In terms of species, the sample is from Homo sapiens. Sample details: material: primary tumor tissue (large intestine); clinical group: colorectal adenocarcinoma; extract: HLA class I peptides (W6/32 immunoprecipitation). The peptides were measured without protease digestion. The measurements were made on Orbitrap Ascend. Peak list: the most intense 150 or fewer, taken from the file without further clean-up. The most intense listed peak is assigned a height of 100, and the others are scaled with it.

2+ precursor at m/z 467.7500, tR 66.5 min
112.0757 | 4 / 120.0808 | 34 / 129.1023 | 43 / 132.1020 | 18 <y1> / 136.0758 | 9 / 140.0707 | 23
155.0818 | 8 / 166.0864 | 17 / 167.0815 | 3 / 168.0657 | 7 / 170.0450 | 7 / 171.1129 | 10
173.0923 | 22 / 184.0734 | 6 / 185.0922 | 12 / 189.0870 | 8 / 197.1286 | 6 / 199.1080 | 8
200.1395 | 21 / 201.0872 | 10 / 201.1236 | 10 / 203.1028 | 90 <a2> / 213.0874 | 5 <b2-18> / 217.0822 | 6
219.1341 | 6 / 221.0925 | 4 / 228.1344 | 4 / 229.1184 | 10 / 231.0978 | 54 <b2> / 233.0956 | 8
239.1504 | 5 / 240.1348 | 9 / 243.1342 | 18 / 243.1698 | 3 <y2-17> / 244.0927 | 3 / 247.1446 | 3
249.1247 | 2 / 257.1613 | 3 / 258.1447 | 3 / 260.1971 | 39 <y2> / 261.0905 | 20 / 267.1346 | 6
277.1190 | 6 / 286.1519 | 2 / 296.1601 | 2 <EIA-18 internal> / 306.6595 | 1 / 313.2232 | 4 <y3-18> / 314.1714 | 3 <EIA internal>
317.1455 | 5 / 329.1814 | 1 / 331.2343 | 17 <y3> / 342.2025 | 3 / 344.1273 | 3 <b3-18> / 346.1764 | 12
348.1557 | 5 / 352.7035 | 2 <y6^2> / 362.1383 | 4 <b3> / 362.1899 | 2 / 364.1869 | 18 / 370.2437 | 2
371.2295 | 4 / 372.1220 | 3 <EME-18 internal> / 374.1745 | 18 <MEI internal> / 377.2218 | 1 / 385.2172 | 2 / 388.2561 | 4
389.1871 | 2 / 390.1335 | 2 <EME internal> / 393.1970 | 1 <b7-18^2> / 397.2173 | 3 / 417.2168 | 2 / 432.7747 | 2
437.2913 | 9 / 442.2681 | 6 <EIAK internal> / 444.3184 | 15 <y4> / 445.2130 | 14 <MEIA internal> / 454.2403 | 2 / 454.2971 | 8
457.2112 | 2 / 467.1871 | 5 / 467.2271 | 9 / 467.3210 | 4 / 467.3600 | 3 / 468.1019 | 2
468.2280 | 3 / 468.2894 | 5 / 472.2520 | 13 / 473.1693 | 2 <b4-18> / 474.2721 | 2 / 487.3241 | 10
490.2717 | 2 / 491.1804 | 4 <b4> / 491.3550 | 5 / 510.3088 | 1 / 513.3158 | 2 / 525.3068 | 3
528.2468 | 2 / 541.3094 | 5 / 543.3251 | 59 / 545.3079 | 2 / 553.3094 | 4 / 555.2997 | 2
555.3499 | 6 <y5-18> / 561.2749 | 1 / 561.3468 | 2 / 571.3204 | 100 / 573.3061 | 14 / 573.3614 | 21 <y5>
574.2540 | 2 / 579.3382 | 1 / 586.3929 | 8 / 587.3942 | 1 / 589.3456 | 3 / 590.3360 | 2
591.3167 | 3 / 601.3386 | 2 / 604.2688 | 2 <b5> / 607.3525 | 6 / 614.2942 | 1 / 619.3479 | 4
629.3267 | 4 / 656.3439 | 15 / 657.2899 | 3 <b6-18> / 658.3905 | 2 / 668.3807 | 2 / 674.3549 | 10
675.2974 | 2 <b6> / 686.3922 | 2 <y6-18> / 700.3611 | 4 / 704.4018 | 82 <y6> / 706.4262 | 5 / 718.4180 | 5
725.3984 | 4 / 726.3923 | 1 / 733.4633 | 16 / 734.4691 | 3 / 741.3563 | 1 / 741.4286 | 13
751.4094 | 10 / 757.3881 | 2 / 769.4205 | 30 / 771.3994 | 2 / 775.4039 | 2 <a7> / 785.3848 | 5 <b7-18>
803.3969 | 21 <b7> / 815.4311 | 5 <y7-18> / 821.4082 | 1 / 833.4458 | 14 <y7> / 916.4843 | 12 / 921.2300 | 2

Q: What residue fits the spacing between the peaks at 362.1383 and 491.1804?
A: The distance between the peaks is 129.0421, which fits the residue mass of glutamate (E), 129.0426.

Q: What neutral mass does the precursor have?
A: That works out to 933.485 Da: (m/z − 1.00728) × 2.

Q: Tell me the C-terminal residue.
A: The residue is leucine or isoleucine (L/I).

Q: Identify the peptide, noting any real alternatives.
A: TEMEIAKL
Certainty: 99%

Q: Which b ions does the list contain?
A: b2, b3, b4, b5, b6 and b7.